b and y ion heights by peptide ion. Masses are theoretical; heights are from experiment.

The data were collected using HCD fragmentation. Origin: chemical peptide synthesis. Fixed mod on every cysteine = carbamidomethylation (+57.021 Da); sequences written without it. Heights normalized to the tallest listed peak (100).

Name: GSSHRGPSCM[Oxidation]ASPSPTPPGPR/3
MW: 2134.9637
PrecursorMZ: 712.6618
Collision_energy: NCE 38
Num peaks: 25
145.061 1 b2
175.119 2 y1
262.153 17 y5 2+
272.172 1 y2
361.203 5 y7 2+
369.152 2 b4
383.683 4 b8 2+
426.246 10 y4
453.246 1 y9 2+
463.698 21 b9 2+
523.299 34 y5
525.253 7 b5
537.216 19 b10 2+
572.735 11 b11 2+
582.274 5 b6
616.251 6 b12 2+
624.346 6 y6
721.399 48 y7
766.359 1 b8
808.431 19 y8
905.484 100 y9
926.390 4 b9
992.516 17 y10
1063.553 8 y11
1231.494 3 b12

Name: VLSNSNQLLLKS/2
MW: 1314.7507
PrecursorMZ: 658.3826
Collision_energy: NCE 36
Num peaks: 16
106.050 1 y1
213.160 82 b2
234.145 100 y2
300.192 13 b3
347.229 30 y3
460.313 30 y4
501.267 2 b5
573.397 22 y5
701.456 9 y6
743.368 6 b7
815.499 15 y7
856.452 6 b8
902.531 32 y8
1016.573 22 y9
1103.605 76 y10
1216.690 9 y11

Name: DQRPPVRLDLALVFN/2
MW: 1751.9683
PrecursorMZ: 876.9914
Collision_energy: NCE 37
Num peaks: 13
133.061 15 y1
244.093 17 b2
280.129 15 y2
400.194 37 b3
481.780 32 b8 2+
539.294 42 b9 2+
595.836 6 b10 2+
631.354 15 b11 2+
687.896 21 b12 2+
737.430 15 b13 2+
810.965 100 b14 2+
819.478 56 y14 2+
1353.789 29 y12

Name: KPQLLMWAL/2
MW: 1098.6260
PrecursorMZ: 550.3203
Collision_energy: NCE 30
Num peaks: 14
132.102 78 y1
203.139 77 y2
226.155 5 b2
354.214 3 b3
356.215 2 b6 2+
389.218 12 y3
449.254 26 b7 2+
467.298 7 b4
484.773 19 b8 2+
520.259 2 y4
580.382 25 b5
711.422 92 b6
897.502 100 b7
968.539 71 b8

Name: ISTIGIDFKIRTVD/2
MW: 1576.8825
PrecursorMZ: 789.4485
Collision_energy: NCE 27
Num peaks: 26
134.045 4 y1
201.123 16 b2
302.171 22 b3
415.255 8 b4
472.277 17 b5
490.262 30 y4
497.272 7 y8 2+
553.814 8 y9 2+
582.325 48 y10 2+
603.346 23 y5
622.872 20 b11 2+
638.867 44 y11 2+
673.396 15 b12 2+
689.390 65 y12 2+
700.388 13 b7
722.930 54 b13 2+
731.441 17 y6
732.906 70 y13 2+
878.509 48 y7
975.551 6 b9
993.536 64 y8
1088.635 6 b10
1106.620 24 y9
1163.642 100 y10
1276.726 11 y11
1377.774 8 y12

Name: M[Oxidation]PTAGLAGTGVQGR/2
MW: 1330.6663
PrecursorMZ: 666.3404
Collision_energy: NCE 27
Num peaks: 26
175.119 3 y1
232.140 9 y2
245.095 44 b2
346.143 11 b3
360.199 11 y3
417.180 18 b4
458.254 3 y10 2+
459.267 3 y4
474.202 9 b5
516.289 19 y5
544.296 9 y12 2+
587.286 16 b6
592.823 22 y13 2+
617.337 12 y6
658.323 18 b7
674.358 93 y7
715.344 2 b8
745.395 100 y8
816.392 2 b9
858.479 23 y9
915.501 97 y10
972.482 3 b11
986.538 51 y11
1087.585 36 y12
1100.541 2 b12
1184.638 12 y13

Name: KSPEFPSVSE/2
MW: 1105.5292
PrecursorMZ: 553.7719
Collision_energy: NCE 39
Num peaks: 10
148.060 77 y1
216.134 5 b2
235.092 100 y2
313.187 1 b3
334.161 2 y3
442.230 5 b4
518.246 7 y5
589.298 12 b5
773.383 7 b7
872.451 3 b8

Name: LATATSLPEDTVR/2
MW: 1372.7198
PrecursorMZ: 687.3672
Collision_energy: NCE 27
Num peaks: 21
175.119 2 y1
185.128 11 b2
286.176 11 b3
357.213 4 b4
358.682 2 y6 2+
375.235 4 y3
458.261 4 b5
490.262 2 y4
509.264 8 y9 2+
545.293 3 b6
595.307 2 y11 2+
619.305 1 y5
658.377 2 b7
716.357 100 y6
829.441 19 y7
916.473 37 y8
999.499 1 b10
1017.521 38 y9
1088.558 15 y10
1189.606 10 y11
1260.643 2 y12

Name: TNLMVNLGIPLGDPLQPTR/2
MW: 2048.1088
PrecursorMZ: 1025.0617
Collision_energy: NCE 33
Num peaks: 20
175.119 3 y1
216.098 17 b2
329.182 29 b3
373.219 18 y3
460.222 8 b4
501.278 3 y4
559.291 6 b5
673.334 2 b6
711.415 81 y6
786.418 6 b7
843.439 4 b8
883.463 7 y8
956.523 3 b9
996.547 2 y9
1093.600 100 y10
1206.684 7 y11
1263.706 30 y12
1376.790 6 y13
1490.833 10 y14
1589.901 4 y15

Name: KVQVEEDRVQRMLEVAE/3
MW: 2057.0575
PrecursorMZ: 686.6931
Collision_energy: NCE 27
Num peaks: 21
148.060 18 y1
219.098 14 y2
228.171 11 b2
318.166 1 y3
356.229 4 b3
455.298 2 b4
492.759 2 b8 2+
584.340 1 b5
615.835 19 y10 2+
673.348 25 y11 2+
684.373 1 b11 2+
713.383 5 b6
737.870 8 y12 2+
802.391 16 y13 2+
828.410 3 b7
851.925 34 y14 2+
870.957 7 b14 2+
915.954 100 y15 2+
920.491 8 b15 2+
956.009 11 b16 2+
965.489 73 y16 2+

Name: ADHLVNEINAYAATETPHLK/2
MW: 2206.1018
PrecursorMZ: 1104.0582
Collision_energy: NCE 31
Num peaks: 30
324.130 100 b3
397.256 10 y3
437.214 75 b4
494.309 57 y4
536.283 42 b5
595.356 15 y5
650.326 12 b6
724.399 6 y6
779.368 32 b7
825.446 13 y7
892.452 19 b8
896.484 13 y8
967.521 15 y9
974.463 7 b18 2+
1006.495 6 b9
1011.026 8 y18 2+
1031.005 4 b19 2+
1077.532 10 b10
1130.584 19 y10
1201.621 11 y11
1240.596 7 b11
1311.633 5 b12
1315.664 33 y12
1382.670 7 b13
1428.748 16 y13
1557.791 8 y14
1671.834 37 y15
1713.808 4 b16
1770.902 19 y16
1883.986 4 y17

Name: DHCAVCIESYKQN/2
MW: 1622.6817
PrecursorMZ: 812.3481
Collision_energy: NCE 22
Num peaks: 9
253.093 75 b2
261.119 25 y2
389.214 50 y3
413.124 25 b3
484.161 25 b4
583.229 50 b5
746.321 100 b12 2+
754.835 25 y12 2+
1041.467 25 y8

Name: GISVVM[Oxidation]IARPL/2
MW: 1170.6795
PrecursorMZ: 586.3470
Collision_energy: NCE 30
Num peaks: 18
132.102 60 y1
171.113 56 b2
229.155 100 y2
258.145 35 b3
357.213 17 b4
385.256 32 y3
408.244 28 y7 2+
456.293 52 y4
501.294 5 y9 2+
520.800 16 b10 2+
569.377 58 y5
716.412 89 y6
787.438 6 b8
815.481 97 y7
914.549 21 y8
943.539 33 b9
1001.581 51 y9
1040.592 12 b10

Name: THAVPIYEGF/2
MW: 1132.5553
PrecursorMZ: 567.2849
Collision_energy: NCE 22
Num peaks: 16
166.086 56 y1
223.108 90 y2
239.114 3 b2
310.151 9 b3
352.150 22 y3
391.713 16 b7 2+
409.219 62 b4
456.235 32 b8 2+
484.745 33 b9 2+
506.272 4 b5
515.214 18 y4
619.356 65 b6
725.350 31 y6
782.420 64 b7
911.462 100 b8
968.484 53 b9